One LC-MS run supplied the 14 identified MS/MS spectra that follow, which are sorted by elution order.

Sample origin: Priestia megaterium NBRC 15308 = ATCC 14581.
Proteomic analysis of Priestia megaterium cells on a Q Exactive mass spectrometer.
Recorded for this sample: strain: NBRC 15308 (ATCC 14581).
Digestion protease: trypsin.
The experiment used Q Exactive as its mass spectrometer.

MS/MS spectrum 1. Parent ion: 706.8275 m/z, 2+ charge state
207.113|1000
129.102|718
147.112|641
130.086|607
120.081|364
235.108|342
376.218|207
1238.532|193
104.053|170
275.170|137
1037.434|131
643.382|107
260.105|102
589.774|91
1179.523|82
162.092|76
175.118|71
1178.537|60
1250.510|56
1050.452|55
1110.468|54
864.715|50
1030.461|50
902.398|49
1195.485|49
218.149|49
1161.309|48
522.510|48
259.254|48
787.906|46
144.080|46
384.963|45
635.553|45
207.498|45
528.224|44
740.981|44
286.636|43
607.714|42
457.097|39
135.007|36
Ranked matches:
1. SFMQEREETGAK | very likely
Fragment ions: 104.053 imm M, 120.081 imm F, 129.102 y1-18, 130.086 y1-17, 147.112 y1, 207.113 a2, 218.149 y2, 235.108 b2, 260.105 MQ internal, 275.170 y3, 376.218 y4, 589.774 y10(2+), 1030.461 y9-17, 1037.434 b8, 1178.537 y10, 1195.485 b10

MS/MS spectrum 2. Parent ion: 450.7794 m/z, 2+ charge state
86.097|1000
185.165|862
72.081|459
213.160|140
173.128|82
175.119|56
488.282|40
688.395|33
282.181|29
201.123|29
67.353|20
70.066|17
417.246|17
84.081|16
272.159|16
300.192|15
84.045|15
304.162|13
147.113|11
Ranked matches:
1. LVSLAIER | near certain
Fragment ions: 72.081 imm V, 84.045 imm E-18, 86.097 imm L/I, 173.128 SL-28 internal, 175.119 y1, 185.165 a2, 201.123 SL internal, 213.160 b2, 272.159 SLA internal, 282.181 b3-18, 300.192 b3, 304.162 y2, 417.246 y3, 488.282 y4, 688.395 y6

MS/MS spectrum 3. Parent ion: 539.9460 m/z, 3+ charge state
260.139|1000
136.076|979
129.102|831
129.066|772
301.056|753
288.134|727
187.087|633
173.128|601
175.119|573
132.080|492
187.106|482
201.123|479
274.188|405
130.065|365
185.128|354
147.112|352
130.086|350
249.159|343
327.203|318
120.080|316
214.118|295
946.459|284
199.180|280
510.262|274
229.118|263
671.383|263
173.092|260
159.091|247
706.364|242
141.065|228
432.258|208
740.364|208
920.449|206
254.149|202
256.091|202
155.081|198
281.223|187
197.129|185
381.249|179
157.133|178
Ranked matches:
1. TWIASLEQQEREK | very likely
Fragment ions: 129.102 y1-18, 130.086 y1-17, 147.112 y1, 159.091 imm W, 260.139 a2, 288.134 b2, 432.258 y3, 946.459 y7

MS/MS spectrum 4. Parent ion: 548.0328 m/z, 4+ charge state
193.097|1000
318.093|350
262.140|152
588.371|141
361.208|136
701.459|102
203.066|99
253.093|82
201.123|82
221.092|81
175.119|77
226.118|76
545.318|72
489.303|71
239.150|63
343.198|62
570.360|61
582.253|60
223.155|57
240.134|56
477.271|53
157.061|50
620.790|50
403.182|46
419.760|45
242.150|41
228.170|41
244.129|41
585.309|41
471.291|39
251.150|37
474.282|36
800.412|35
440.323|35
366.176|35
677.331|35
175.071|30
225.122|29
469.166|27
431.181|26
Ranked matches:
1. GYSDDIQKLTDDHIVKVDK | near certain
Fragment ions: 175.071 SD-28 internal, 193.097 a2, 203.066 SD internal, 221.092 b2, 223.155 HI-28 internal, 228.170 VK internal, 242.150 IQ internal, 244.129 y2-18, 251.150 HI internal, 253.093 DH internal, 262.140 y2, 318.093 SDD internal, 343.198 y3-18, 361.208 y3, 366.176 DHI internal, 419.760 y7(2+), 440.323 IVKV internal, 469.166 TDDH internal, 471.291 y4-18, 477.271 y8(2+), 489.303 y4, 570.360 y5-18, 585.309 y10(2+), 588.371 y5, 701.459 y6

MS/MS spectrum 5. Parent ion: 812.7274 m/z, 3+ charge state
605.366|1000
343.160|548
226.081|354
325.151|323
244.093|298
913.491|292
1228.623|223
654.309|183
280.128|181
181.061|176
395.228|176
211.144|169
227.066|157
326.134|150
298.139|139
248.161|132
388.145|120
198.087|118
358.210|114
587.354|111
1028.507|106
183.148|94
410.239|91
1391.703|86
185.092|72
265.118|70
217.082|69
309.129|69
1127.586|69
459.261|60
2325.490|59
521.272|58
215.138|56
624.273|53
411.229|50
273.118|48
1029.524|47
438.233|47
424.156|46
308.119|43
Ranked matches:
1. QDVITDGNTTYTVDNGHPLFTK | very likely
Fragment ions: 183.148 PL-28 internal, 211.144 PL internal, 215.138 IT internal, 217.082 TD internal, 226.081 b2-18, 227.066 b2-17, 244.093 b2, 248.161 y2, 265.118 TY internal, 273.118 GNT internal, 309.129 NGH internal, 325.151 b3-18, 326.134 b3-17, 343.160 b3, 358.210 PLF internal, 388.145 TDGN internal, 395.228 y3, 424.156 DNGH internal, 438.233 b4-18, 459.261 PLFT internal, 587.354 y5-18, 605.366 y5, 654.309 b6-18, 913.491 y8, 1028.507 y9, 1127.586 y10, 1228.623 y11, 1391.703 y12

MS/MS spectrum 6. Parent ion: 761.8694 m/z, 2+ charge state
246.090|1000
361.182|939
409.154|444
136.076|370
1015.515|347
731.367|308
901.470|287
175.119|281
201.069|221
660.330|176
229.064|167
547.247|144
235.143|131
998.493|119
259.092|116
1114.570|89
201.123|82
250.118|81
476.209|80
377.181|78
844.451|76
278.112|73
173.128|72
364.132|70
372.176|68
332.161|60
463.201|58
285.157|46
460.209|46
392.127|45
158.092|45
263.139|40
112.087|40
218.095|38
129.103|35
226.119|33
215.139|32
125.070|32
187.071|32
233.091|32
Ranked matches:
1. MNYVNGLALADGER | near certain
Fragment ions: 112.087 imm R-17, 136.076 imm Y, 158.092 y1-17, 175.119 y1, 187.071 AD internal, 218.095 a2, 229.064 b2-17, 235.143 YV-28 internal, 246.090 b2, 250.118 NY-28 internal, 263.139 YV internal, 278.112 NY internal, 285.157 NGL internal, 361.182 y3, 377.181 NYV internal, 392.127 b3-17, 409.154 b3, 476.209 y4, 547.247 y5, 660.330 y6, 731.367 y7, 844.451 y8, 901.470 y9, 998.493 y10-17, 1015.515 y10

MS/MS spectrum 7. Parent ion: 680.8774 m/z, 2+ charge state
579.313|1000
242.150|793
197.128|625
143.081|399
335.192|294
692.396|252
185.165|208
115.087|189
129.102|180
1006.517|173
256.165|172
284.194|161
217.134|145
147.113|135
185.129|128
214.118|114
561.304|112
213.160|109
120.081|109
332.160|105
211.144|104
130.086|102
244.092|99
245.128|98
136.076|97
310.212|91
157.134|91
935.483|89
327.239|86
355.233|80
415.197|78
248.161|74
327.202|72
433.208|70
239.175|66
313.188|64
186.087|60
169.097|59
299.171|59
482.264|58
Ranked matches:
1. AAVLANELPFSTK | near certain
Fragment ions: 115.087 a2, 120.081 imm F, 129.102 y1-18, 130.086 y1-17, 143.081 b2, 147.113 y1, 157.134 LA-28 internal, 185.129 LA internal, 185.165 VL-28 internal, 186.087 AN internal, 211.144 LP internal, 213.160 VL internal, 217.134 PF-28 internal, 242.150 b3, 244.092 NE internal, 245.128 PF internal, 248.161 y2, 284.194 AVL internal, 299.171 LAN internal, 327.239 a4, 332.160 PFS internal, 335.192 y3, 355.233 b4, 433.208 PFST internal, 482.264 y4, 561.304 y5-18, 579.313 y5, 692.396 y6, 935.483 y8, 1006.517 y9

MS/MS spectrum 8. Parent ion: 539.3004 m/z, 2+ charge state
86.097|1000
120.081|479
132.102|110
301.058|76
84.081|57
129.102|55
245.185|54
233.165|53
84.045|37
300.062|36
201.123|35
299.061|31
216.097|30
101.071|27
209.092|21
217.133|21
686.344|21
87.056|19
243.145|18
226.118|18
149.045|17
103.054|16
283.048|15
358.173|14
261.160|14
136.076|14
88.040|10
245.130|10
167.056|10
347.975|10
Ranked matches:
1. NKDLSQFIL | near certain
Fragment ions: 84.045 imm Q-17, 84.081 imm K-17, 86.097 imm L/I, 87.056 a1, 88.040 imm D, 101.071 imm Q, 120.081 imm F, 132.102 y1, 201.123 LS internal, 216.097 SQ internal, 226.118 b2-17, 233.165 FI-28 internal, 243.145 b2, 245.185 y2, 261.160 FI internal, 358.173 b3, 686.344 b6

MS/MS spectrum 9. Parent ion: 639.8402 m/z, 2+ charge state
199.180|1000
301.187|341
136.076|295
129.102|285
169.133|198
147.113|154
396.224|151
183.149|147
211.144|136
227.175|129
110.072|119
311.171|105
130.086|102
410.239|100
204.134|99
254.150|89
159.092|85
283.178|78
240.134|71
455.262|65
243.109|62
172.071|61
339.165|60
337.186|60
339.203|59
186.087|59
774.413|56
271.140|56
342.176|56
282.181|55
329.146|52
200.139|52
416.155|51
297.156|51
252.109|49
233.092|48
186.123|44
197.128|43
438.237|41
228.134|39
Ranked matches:
1. LIYDWNDVIK | very likely
Fragment ions: 129.102 y1-18, 130.086 y1-17, 136.076 imm Y, 147.113 y1, 159.092 imm W, 199.180 a2, 227.175 b2, 329.146 NDV internal, 416.155 DWN internal, 774.413 y6

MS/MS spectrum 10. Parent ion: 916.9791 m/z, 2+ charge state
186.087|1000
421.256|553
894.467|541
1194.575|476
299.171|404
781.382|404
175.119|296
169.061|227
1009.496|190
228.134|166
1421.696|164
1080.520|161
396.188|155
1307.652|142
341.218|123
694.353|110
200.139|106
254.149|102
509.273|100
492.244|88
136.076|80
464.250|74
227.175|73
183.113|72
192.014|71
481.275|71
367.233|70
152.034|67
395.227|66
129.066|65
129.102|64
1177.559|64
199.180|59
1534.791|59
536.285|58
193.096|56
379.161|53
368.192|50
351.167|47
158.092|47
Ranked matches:
1. GQILNINADISSADFVR | near certain
Fragment ions: 158.092 a2, 169.061 b2-17, 175.119 y1, 186.087 b2, 199.180 IL-28 internal, 200.139 LN-28 internal, 227.175 IL internal, 228.134 LN internal, 299.171 b3, 341.218 ILN internal, 395.227 b4-17, 421.256 y3, 509.273 b5-17, 536.285 y4, 694.353 y6, 781.382 y7, 894.467 y8, 1009.496 y9, 1080.520 y10, 1177.559 y11-17, 1194.575 y11, 1307.652 y12, 1421.696 y13, 1534.791 y14

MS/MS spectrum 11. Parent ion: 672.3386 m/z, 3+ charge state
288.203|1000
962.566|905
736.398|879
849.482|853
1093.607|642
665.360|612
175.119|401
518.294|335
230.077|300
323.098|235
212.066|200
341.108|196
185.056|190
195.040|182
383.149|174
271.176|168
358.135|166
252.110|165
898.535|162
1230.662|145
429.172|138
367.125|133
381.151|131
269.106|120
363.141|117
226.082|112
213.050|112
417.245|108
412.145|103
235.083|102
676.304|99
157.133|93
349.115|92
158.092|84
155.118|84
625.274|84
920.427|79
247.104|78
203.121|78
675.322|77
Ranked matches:
1. DNQALENHMLLAFTELR | near certain
Fragment ions: 158.092 y1-17, 175.119 y1, 212.066 b2-18, 213.050 b2-17, 230.077 b2, 252.110 NH internal, 269.106 HM internal, 271.176 y2-17, 288.203 y2, 341.108 b3-17, 358.135 b3, 363.141 ENH-18 internal, 381.151 ENH internal, 383.149 NHM internal, 412.145 b4-17, 417.245 y3, 429.172 b4, 518.294 y4, 665.360 y5, 736.398 y6, 849.482 y7, 962.566 y8, 1093.607 y9, 1230.662 y10

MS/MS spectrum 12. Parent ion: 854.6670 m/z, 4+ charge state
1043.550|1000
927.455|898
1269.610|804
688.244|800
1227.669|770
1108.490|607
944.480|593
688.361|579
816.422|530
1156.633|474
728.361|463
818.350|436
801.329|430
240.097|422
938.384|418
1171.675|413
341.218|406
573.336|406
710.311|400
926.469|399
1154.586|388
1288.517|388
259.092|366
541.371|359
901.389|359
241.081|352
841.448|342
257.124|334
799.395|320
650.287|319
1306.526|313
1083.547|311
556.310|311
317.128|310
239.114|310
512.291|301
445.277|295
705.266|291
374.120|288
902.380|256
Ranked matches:
1. QMMGQEITEEEVQQAQQTVAIVQQDQNIAK | very likely
Fragment ions: 241.081 EE-18 internal, 257.124 QQ internal, 259.092 EE internal, 317.128 MGQ internal, 374.120 b3-17, 445.277 y4, 556.310 y5-17, 573.336 y5, 688.244 b6-17, 688.361 y6, 705.266 b6, 799.395 y7-17, 801.329 b7-17, 816.422 y7, 818.350 b7, 901.389 b8-18, 902.380 b8-17, 926.469 y8-18, 927.455 y8-17, 944.480 y8, 1043.550 y9, 1156.633 y10, 1227.669 y11, 1288.517 b11-18, 1306.526 b11
Likely co-fragmented peptide: LLNVDANQLSEFFAK, charge 2, m/z 854.95; its peaks: 341.218 b3, 512.291 y4, 728.361 y6, 841.448 y7, 1083.547 y9, 1154.586 y10, 1269.610 y11

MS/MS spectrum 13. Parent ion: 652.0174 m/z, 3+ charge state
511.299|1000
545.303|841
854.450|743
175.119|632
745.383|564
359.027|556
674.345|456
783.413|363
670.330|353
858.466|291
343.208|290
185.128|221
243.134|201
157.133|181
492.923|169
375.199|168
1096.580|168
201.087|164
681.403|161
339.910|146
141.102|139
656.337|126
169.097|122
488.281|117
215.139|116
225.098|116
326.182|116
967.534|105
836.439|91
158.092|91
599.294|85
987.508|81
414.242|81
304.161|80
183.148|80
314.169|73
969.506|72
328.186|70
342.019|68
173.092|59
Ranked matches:
1. SHVFQALALELAEGLAER | near certain
Fragment ions: 157.133 AL-28 internal, 158.092 y1-17, 173.092 AE-28 internal, 175.119 y1, 185.128 AL internal, 201.087 AE internal, 215.139 LE-28 internal, 225.098 b2, 243.134 LE internal, 304.161 y2, 314.169 ALE internal, 375.199 y3, 488.281 y4, 545.303 y5, 599.294 b5, 656.337 y6-18, 670.330 b6, 674.345 y6, 745.383 y7, 783.413 b7, 836.439 b8-18, 854.450 b8, 858.466 y8, 967.534 b9, 969.506 y9-18, 987.508 y9, 1096.580 b10

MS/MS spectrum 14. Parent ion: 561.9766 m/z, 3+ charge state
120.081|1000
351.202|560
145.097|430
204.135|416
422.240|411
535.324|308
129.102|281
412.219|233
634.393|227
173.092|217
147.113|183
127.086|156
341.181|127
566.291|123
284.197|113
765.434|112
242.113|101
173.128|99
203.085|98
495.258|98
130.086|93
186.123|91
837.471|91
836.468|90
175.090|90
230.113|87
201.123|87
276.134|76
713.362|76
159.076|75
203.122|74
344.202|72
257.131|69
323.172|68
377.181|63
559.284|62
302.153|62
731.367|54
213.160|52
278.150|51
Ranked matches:
1. TASITGAFVAMVLAFGK | near certain
Fragment ions: 120.081 imm F, 129.102 y1-18, 130.086 y1-17, 145.097 a2, 147.113 y1, 159.076 AS internal, 173.092 b2, 173.128 SI-28 internal, 175.090 AM-28 internal, 186.123 y2-18, 201.123 SI internal, 203.085 AM internal, 204.135 y2, 213.160 VL internal, 230.113 TGA internal, 242.113 b3-18, 276.134 GAF internal, 284.197 VLA internal, 302.153 VAM internal, 344.202 MVL internal, 351.202 y3, 377.181 TGAF internal, 422.240 y4, 535.324 y5, 634.393 y6, 731.367 b8-18, 765.434 y7, 836.468 y8, 837.471 y8 isotope